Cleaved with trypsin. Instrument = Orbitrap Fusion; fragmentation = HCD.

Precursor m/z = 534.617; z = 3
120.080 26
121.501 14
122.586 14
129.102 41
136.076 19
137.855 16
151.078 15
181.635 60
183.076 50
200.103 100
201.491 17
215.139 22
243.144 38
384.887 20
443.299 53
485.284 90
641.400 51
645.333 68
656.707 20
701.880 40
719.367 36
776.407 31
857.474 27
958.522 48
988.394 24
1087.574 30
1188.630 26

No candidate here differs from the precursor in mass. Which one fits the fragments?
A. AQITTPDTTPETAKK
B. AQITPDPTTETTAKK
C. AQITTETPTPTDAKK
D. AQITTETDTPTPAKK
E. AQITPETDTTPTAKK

D; AQITTETDTPTPAKK.

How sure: confident
Ion assignments: y1-H2O 129.102, b2-NH3 183.076, b2 200.103, int. IT 215.139, y4 443.299, y6 641.400, y12(2+) 645.333, y13(2+) 701.880, b14-H2O(2+) 719.367, y8 857.474, y9 958.522, y10 1087.574, y11 1188.630